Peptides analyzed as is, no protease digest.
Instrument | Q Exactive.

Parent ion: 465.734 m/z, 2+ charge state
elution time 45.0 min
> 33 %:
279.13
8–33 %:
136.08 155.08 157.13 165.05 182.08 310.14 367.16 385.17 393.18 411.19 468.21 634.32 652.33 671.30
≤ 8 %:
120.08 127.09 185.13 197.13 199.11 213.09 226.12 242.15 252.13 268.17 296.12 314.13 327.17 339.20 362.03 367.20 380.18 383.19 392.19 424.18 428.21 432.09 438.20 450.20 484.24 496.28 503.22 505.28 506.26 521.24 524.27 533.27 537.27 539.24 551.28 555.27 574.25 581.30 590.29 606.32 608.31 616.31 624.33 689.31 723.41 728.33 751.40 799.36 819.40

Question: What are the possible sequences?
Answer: IAGPPDTPY
Confidence in the match: 99%

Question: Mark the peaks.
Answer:
182.08 y1
279.13 y2
380.18 y3
689.31 y6
185.13 b2
242.15 b3
339.20 b4
551.28 b6
652.33 b7
574.25 y5-H2O
671.30 y6-H2O
728.33 y7-H2O
799.36 y8-H2O
533.27 b6-H2O
634.32 b7-H2O
157.13 a2
624.33 a7
127.09 internal GP-CO
155.08 internal GP
199.11 internal TP
213.09 internal PD
226.12 internal AGP
252.13 internal GPP
296.12 internal PDT-H2O
310.14 internal PPD
314.13 internal PDT
367.16 internal GPPD
411.19 internal PPDT
136.08 Imm-Y

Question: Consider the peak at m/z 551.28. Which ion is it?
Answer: The signal at m/z 551.28 is annotated b6: the first 6 residues (IAGPPD), charge 1+.